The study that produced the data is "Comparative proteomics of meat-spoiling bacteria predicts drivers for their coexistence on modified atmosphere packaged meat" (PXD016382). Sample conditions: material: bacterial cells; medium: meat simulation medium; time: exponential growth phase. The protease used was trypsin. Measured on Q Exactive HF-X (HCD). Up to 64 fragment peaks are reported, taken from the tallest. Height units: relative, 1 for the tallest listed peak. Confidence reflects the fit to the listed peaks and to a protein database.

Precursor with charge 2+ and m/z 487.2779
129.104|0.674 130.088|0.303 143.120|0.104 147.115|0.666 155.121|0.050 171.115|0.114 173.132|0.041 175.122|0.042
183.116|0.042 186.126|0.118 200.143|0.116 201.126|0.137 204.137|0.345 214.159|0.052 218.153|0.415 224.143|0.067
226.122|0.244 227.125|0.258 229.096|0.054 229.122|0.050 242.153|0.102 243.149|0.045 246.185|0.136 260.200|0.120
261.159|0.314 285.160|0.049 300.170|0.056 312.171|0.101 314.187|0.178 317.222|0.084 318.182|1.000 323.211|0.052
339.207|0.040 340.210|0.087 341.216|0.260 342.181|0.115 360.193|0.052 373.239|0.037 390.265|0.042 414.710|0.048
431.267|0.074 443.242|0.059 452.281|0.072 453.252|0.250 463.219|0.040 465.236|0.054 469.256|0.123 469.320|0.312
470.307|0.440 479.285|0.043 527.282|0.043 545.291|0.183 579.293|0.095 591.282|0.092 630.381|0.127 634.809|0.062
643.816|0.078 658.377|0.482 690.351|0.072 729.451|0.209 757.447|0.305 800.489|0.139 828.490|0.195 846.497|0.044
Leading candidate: IGIVGAN(+0.98)GSGK
Assignment confidence: highly likely
Modifications: deamidation on N7
Monoisotopic mass: 972.5240 Da
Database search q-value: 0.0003
Annotation: 129.104 y1-H2O, 130.088 y1-NH3, 143.120 a2, 147.115 y1, 171.115 b2, 186.126 y2-H2O, 204.137 y2, 463.219 y5, 591.282 y7, 690.351 y8